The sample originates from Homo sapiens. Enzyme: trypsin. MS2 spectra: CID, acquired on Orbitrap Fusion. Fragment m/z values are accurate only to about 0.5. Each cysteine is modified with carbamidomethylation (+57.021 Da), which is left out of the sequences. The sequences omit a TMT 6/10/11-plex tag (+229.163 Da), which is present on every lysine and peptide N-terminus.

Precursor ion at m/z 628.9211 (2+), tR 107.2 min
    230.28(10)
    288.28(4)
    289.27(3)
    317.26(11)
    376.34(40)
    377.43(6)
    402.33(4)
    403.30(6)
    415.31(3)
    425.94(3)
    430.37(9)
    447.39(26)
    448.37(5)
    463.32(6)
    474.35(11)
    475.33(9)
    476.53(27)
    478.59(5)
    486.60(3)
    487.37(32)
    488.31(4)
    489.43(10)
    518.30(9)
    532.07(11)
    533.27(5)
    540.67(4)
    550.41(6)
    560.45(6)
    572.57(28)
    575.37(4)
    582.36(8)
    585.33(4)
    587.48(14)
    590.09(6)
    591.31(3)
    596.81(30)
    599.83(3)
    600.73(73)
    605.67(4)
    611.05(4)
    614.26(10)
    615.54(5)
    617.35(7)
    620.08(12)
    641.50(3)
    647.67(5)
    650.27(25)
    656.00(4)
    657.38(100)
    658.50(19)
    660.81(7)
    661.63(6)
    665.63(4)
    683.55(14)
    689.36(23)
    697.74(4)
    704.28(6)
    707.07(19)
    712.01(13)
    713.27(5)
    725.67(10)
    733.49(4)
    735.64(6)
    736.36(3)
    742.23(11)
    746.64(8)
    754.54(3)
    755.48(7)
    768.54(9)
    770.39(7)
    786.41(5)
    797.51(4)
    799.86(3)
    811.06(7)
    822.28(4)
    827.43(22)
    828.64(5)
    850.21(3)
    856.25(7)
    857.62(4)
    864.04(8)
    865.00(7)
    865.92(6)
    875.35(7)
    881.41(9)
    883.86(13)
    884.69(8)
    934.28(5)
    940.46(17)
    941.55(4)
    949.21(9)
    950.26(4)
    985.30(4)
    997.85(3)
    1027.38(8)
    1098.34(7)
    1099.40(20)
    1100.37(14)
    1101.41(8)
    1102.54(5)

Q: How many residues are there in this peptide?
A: 8 amino acid residues.

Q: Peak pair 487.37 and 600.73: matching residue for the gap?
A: Between the peaks lies a gap of 113.36, matching leucine or isoleucine (L/I), for which the residue mass is 113.08.

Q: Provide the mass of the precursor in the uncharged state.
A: M = (m/z − 1.00728) × 2 = 1255.828 Da.

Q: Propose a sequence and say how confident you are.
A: SLGLPALK
Probability: 99%
Runners-up: none in contention

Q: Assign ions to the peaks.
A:
b1 317.26
y1 376.34
y1 13C 377.43
a2 402.33
b2 430.37
b3 487.37
b3 13C 488.31
y2 489.43
y3 560.45
b4-H2O 582.36
b4 600.73
precursor-H2O++ 620.08
y4 657.38
y4 13C 658.50
b6 768.54
y6 827.43
y7 940.46
y7 13C 941.55

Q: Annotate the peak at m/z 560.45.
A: That's y3 at m/z 560.45, in other words the last 3 residues (ALK), charge 1+.

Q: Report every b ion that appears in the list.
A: b1, b2, b3, b4 and b6.

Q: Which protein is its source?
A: ADP-ribosylation factor-like protein 1 (ARL1, P40616), residues 142 to 149.

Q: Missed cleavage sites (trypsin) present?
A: No.